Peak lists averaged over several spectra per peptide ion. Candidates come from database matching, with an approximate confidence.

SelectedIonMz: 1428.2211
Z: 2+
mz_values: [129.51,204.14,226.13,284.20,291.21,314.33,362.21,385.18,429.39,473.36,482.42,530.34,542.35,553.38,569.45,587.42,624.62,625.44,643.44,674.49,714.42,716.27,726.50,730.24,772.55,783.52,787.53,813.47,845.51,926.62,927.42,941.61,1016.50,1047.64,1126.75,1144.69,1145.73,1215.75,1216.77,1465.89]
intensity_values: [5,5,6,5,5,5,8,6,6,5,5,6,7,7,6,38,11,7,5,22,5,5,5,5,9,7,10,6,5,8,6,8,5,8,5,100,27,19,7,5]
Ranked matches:
* IVTDITAETLGFESYAPPYLSPQASGK (prob. 0.99)
Mods: none
Formula: C130H199N29O43
Theoretical neutral mass: 2854.4277 Da
Intensity explained: 72%
What each peak is: 204.14 (y2), 291.21 (y3), 314.33 (b3), 362.21 (y4), 429.39 (b4), 473.36 (y5-NH3), 542.35 (b5), 569.45 (y6-H2O), 587.42 (y6), 643.44 (b6), 674.49 (y7), 714.42 (b7), 787.53 (y8), 926.62 (b9-H2O), 1047.64 (y10), 1126.75 (y11-H2O), 1144.69 (y11), 1145.73 (y11+i), 1215.75 (y12), 1216.77 (y12+i), 1465.89 (y14)

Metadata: This one is from Zea mays. Peptides were fragmented with HCD. Fragments were measured at unit resolution, so match them within 0.5 m/z.